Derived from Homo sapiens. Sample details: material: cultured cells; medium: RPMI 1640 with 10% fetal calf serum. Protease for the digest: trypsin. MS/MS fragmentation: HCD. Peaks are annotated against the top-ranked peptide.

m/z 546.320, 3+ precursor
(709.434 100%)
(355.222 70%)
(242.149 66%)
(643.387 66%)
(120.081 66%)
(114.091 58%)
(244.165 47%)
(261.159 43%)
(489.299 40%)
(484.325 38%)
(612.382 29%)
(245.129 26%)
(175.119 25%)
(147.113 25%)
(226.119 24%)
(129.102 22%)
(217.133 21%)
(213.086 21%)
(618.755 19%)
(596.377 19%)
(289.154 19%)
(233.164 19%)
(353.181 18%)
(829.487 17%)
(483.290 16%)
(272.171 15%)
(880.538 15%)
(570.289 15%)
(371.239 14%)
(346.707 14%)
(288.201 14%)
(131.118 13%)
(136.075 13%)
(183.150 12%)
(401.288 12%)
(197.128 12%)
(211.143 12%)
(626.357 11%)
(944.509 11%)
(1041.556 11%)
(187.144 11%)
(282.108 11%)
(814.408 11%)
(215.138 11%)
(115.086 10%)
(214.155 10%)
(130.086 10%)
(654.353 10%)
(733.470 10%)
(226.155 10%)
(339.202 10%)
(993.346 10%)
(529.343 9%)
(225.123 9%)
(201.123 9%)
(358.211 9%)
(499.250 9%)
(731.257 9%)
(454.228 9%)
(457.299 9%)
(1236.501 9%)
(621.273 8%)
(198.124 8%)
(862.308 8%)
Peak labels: {"175.119": "y_1 +R", "288.201": "y_2 +L", "401.288": "y_3 +L", "529.343": "y_4 +Q", "643.387": "y_5 +N", "829.487": "y_7 +SV", "944.509": "y_8 +D", "1041.556": "y_9 +P", "242.149": "b_2 +LQ", "483.290": "b_4 +IQ", "596.377": "b_5 +L", "626.357": "y_5-17", "225.123": "b_2-17", "214.155": "a_2", "339.202": "int(QLP)", "454.228": "int(QLPD)"}
Top hit: LQIQLPDSVNQLLR [99%]
Formula: C72H125N21O22
Monoisotopic mass: 1635.9308 Da
Share of listed intensity explained: 24%
Source protein: Transmembrane protein 214 (TMEM214, Q6NUQ4)
Precursor neutral mass: 1635.938 Da